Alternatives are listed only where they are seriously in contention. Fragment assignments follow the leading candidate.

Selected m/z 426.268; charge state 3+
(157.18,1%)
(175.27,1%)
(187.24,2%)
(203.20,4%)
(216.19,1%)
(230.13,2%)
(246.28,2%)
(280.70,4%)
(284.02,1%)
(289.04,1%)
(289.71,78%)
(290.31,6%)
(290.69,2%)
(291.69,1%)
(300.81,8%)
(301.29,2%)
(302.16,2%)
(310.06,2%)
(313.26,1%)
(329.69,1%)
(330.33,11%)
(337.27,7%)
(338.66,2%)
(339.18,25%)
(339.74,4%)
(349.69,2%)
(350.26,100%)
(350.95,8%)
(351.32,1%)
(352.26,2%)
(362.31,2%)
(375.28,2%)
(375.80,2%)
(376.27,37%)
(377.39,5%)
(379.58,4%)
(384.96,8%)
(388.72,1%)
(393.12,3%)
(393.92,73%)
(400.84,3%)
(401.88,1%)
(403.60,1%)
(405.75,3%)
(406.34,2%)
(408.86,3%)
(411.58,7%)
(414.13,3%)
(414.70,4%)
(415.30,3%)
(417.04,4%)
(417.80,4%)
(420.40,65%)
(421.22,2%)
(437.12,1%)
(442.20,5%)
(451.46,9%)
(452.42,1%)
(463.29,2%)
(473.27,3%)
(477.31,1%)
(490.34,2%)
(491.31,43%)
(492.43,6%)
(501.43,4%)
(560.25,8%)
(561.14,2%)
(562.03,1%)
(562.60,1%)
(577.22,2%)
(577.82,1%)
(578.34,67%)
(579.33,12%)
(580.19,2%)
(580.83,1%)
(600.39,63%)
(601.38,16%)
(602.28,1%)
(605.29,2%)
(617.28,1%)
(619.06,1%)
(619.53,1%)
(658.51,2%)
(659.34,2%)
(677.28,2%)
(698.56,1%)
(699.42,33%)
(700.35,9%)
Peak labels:
376.27,y(1)
491.31,y(2)
578.34,y(3)
289.71,y(3)++
339.18,y(4)++
501.43,b(3)
600.39,b(4)
300.81,b(4)++
699.42,b(5)
350.26,b(5)++
393.92,b(6)++
451.46,b(7)++
560.25,y(3)-H2O
330.33,y(4)-H2O++
420.40,p-H2O+++
377.39,y(1) isotope
492.43,y(2) isotope
561.14,y(3)-H2O isotope
579.33,y(3) isotope
601.38,b(4) isotope
700.35,b(5) isotope
Top candidate: (tmt)-IGTVVSDK(tmt)
Reliability: 98%
Could also be: -
Calculated mass: 1275.7804 Da
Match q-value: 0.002
Protein: Small ribosomal subunit protein uS17c (rps17, B1X4Z9)
Location: 7-14
Measured neutral mass: 1275.782 Da
Order not shown by the fragments: I1-T3

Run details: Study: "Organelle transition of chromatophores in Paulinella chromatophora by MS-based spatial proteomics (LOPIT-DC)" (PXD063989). The analysed material came from Paulinella chromatophora. Recorded for this sample: material: cells; channels: 10 differential centrifugation fractions plus whole cell lysate. The sample was digested using trypsin. Spectra from Orbitrap Fusion Lumos, fragmentation method CID. The fragment scans are low resolution (about ±0.5 m/z).